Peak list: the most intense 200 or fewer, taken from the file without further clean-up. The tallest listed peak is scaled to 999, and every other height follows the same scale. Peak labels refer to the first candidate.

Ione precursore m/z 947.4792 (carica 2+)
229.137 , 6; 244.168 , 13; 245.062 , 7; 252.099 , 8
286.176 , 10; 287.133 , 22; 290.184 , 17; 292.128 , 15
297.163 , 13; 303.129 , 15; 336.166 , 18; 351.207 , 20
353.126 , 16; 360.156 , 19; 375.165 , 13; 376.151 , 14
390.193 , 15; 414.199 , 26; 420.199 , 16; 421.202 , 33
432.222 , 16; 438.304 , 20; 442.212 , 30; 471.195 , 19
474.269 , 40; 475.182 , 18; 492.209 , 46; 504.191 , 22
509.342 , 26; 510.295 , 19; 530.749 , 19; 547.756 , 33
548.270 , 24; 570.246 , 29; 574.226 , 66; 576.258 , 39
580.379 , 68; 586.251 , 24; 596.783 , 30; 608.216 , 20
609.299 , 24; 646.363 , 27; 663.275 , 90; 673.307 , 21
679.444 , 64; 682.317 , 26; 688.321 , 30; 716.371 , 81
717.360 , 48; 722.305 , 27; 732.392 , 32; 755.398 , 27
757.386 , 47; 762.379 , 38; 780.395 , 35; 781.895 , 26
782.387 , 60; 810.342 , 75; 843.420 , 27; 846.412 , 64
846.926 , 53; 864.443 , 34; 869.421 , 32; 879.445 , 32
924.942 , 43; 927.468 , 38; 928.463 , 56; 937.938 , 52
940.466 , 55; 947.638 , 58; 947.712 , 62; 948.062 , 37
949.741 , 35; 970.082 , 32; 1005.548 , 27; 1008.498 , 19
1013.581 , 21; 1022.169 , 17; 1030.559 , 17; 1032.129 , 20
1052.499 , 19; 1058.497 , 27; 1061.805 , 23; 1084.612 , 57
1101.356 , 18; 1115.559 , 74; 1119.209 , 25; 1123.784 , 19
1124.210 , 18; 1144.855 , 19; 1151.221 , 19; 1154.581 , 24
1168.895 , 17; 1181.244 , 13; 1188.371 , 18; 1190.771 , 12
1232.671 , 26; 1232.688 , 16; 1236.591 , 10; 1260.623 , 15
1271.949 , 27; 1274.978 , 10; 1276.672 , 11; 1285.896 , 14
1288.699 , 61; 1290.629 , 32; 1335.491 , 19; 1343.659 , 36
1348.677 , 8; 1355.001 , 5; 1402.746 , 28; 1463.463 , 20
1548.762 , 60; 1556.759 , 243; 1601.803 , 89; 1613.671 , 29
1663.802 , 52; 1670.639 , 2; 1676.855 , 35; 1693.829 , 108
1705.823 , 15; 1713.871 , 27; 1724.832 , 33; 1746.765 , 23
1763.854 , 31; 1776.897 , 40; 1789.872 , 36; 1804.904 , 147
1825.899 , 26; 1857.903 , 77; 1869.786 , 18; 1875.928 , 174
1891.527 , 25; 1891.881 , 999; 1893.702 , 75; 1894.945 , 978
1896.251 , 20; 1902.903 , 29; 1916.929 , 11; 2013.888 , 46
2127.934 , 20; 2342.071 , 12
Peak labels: 492.209 [y4], 663.275 [y7 +GGG], 810.342 [y8 +F], 438.304 [b4], 509.342 [b5 +A], 580.379 [b6 +A], 679.444 [b7 +V], 1013.581 [b10 +NGY], 1084.612 [b11 +A], 1288.699 [b13 +FG], 1402.746 [b15 +GG], 781.895 [b16²⁺ +C[+57.0215]], 846.412 [b17²⁺ +E], 1804.904 [b18 +L], 1776.897 [a18]
Possible peptides:
* KPVIAAVNGYAFGGGC[+57.0215]ELA (confidence 90%)
Calculated mass: 1892.9455 Da
Mass error: -0.9 ppm
Bond coverage: 12 of 18
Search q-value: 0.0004
Protein match: Enoyl-CoA hydratase, mitochondrial (ECHS1, P30084)
Residues: 128-146
Precursor neutral mass: 1892.944 Da
Residues the ladder does not order: K1-I4, N8-Y10

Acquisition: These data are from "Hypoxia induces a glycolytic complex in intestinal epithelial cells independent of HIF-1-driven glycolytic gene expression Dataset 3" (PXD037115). The sample under study is from Homo sapiens. Enzyme used for proteolysis: trypsin. MS used: Q Exactive. Note that fragments of known charge are reported as if singly charged.